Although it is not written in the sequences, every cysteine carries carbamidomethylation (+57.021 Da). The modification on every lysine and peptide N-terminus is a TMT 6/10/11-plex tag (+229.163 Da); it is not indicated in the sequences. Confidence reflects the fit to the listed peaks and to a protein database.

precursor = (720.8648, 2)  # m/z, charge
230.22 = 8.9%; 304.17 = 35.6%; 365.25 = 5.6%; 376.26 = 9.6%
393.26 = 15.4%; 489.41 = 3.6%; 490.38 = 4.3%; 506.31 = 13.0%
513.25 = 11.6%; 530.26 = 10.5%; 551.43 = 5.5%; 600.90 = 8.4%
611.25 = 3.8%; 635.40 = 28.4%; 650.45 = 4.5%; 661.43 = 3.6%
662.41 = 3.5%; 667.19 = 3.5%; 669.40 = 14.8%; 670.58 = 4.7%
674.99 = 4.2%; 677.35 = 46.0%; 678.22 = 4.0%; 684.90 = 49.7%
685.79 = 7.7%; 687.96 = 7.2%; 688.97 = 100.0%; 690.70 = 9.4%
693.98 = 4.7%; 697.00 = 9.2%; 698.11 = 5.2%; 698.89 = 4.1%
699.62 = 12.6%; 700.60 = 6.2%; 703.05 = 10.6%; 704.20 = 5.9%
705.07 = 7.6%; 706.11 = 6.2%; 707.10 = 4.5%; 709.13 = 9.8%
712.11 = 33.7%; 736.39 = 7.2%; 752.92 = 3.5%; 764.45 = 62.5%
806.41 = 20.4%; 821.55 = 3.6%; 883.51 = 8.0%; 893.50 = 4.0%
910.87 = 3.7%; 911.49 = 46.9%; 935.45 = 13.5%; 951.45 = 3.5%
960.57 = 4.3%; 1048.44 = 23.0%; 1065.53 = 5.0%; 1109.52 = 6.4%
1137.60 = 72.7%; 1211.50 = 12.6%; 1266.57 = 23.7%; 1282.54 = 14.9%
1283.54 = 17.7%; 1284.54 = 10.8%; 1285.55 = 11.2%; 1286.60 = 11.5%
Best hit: YLEEFPEER
Assignment confidence: 99%
Mods: only the fixed ones; Calculated mass: 1439.7136 Da; Share of listed intensity explained: 52%; Backbone bonds with an ion: 7 of 8; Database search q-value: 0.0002; Protein match: Inositol-pentakisphosphate 2-kinase (IPPK, Q9H8X2); Residues: 348-356; Protein's organism: Homo sapiens
Peaks accounted for: 304.17 (y2) | 530.26 (y4) | 677.35 (y5) | 806.41 (y6) | 935.45 (y7) | 1048.44 (y8) | 393.26 (b1) | 506.31 (b2) | 635.40 (b3) | 764.45 (b4) | 911.49 (b5) | 1137.60 (b7) | 1266.57 (b8) | 513.25 (y4-NH3) | 893.50 (b5-H2O) | 365.25 (a1) | 736.39 (a4) | 883.51 (a5) | 1109.52 (a7) | 712.11 (parent-H2O++) | 678.22 (y5 iso1)

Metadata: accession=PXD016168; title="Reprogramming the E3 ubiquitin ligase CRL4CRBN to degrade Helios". The sample was prepared from Homo sapiens. The sample: run type: fraction series; strain: Jurkat; material: cells; health: T-cell acute lymphoblastic leukemia cell line; time: 4 hours; tmt channels: vehicle (DMSO) x3, ALV1 1 µM, ALV2 1 µM; fraction: 4. Cleavage enzyme: trypsin. Peptides were fragmented with CID and the spectra were recorded on Orbitrap Fusion Lumos. Fragment tolerance: 0.5 m/z.